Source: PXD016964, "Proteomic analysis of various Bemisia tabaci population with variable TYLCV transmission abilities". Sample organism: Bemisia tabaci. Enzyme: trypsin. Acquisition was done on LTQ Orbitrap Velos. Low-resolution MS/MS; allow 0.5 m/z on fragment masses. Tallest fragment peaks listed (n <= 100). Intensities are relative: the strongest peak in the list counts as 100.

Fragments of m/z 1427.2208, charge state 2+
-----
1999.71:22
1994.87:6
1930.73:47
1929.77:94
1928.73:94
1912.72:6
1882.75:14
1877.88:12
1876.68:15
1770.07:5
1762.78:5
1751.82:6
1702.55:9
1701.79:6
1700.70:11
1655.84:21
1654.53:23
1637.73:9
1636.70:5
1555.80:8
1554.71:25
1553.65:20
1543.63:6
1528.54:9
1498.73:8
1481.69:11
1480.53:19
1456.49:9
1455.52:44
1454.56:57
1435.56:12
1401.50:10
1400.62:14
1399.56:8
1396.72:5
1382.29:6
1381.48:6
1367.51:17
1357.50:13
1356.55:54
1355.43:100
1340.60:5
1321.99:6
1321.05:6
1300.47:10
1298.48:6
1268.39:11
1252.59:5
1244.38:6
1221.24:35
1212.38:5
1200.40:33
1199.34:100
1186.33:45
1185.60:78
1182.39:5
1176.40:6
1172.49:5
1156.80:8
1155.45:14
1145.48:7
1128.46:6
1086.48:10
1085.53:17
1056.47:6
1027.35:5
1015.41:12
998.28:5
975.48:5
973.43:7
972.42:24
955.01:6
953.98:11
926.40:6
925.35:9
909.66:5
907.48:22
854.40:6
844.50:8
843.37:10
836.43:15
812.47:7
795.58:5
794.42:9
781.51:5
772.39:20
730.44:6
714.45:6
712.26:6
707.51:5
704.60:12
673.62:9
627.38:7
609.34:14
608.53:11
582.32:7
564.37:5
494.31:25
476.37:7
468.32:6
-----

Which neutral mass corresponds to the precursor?
The m/z less the proton mass (1.00728), all multiplied by 2, is 2852.427 Da.

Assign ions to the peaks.
* 494.31 = y4
* 609.34 = y5 +D
* 772.39 = y6 +Y
* 843.37 = y7 +A
* 972.42 = y8 +E
* 1085.53 = y9 +L
* 1199.34 = y10 +N
* 1298.48 = y11 +V
* 1355.43 = y12 +G
* 1454.56 = y13 +V
* 1553.65 = y14 +V
* 1700.70 = y15 +F
* 1928.73 = y17 +PM
* 1999.71 = y18 +A
* 1185.60 = y22++
* 1221.24 = y23++ +A
* 1321.05 = y25++ +IS
* 854.40 = b9
* 925.35 = b10 +A
* 1300.47 = b13 +PMF
* 1399.56 = b14 +V
* 1498.73 = b15 +V
* 1654.53 = b17 +GV
* 1182.39 = y10-NH3
* 836.43 = b9-H2O
* 1381.48 = b14-H2O
* 1480.53 = b15-H2O
* 1636.70 = b17-H2O
* 1751.82 = b18-NH3
* 907.48 = b10-H2O or y16-H2O++
* 926.40 = b10 M+1
* 973.43 = y8 M+1
* 1086.48 = y9 M+1
* 1200.40 = y10 M+1
* 1356.55 = y12 M+1
* 1382.29 = b14-H2O M+1
* 1455.52 = y13 M+1
* 1481.69 = b15-H2O M+1
* 1701.79 = y15 M+1
* 1929.77 = y17 M+1

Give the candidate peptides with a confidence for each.
VIISAPSADAPMFVVGVNLEAYDPSYK
Confidence: very strong, 99%

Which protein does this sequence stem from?
Glyceraldehyde-3-phosphate dehydrogenase (BEMITA_LOCUS8177, M9V879), residues 116 to 142.

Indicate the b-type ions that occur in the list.
b9, b10, b13, b14, b15 and b17.

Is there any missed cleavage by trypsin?
No, none.